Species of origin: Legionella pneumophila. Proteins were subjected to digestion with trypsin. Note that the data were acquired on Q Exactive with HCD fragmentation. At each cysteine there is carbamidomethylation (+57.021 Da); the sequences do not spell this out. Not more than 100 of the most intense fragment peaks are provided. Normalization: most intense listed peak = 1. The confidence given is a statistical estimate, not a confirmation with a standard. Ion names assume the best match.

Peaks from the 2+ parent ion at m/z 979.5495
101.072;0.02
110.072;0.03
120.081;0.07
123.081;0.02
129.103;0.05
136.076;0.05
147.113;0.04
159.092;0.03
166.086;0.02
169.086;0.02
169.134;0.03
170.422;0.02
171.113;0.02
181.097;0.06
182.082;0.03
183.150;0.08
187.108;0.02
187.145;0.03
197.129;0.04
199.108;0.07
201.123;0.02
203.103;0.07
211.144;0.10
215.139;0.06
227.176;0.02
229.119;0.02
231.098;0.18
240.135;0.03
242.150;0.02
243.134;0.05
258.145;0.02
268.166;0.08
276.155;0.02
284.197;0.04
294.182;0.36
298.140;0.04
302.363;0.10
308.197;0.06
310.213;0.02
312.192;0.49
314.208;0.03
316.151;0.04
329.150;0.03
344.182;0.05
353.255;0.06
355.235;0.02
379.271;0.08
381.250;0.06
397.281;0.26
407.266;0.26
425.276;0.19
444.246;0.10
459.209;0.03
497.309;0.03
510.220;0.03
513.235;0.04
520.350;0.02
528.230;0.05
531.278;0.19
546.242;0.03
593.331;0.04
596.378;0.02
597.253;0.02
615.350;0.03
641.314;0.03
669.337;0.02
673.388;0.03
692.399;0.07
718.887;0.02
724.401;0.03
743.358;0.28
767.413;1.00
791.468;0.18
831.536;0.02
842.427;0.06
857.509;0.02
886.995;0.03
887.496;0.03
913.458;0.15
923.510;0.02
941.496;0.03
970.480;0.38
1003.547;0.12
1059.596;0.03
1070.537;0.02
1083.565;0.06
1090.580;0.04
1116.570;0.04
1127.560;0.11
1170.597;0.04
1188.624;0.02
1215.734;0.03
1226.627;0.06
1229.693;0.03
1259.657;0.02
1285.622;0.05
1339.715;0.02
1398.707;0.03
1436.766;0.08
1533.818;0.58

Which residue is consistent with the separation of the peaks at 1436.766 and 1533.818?
Measured gap 97.052 versus residue mass 97.053: a match to proline (P).

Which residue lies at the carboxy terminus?
That is lysine (K).

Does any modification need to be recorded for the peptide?
No, none to report.

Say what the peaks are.
y1-H2O = 129.103, y1 = 147.113, int. VP-CO = 169.134, int. PT-CO = 171.113, int. PT-H2O = 181.097, a2 = 183.150, int. TI-CO = 187.145, int. VP = 197.129, int. PT = 199.108, int. EV-CO = 201.123, b2 = 211.144, int. TI = 215.139, int. EV = 229.119, y2-H2O = 258.145, y2 = 276.155, a3 = 284.197, b3-H2O = 294.182, int. PAE = 298.140, int. IPP = 308.197, int. PIV = 310.213, b3 = 312.192, a4 = 397.281, b4-H2O = 407.266, b4 = 425.276, y4 = 444.246, y5 = 531.278, int. PPIVGE = 593.331, int. PDSPAE = 597.253, y14++ = 718.887, y7 = 743.358, y15++ = 767.413, b8 = 831.536, y8 = 842.427, y9 = 941.496, y10 = 1070.537, y11 = 1127.560, b12 = 1215.734, y12 = 1226.627, y13 = 1339.715, y14 = 1436.766, y15 = 1533.818

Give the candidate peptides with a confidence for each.
IPTIPPIVGEVVPDSPAEK [firm]

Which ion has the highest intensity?
m/z 767.413 is y15++: the last 15 residues (PPIVGEVVPDSPAEK), charge 2+.

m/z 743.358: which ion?
For m/z 743.358, the assignment is y7: the last 7 residues (PDSPAEK), charge 1+.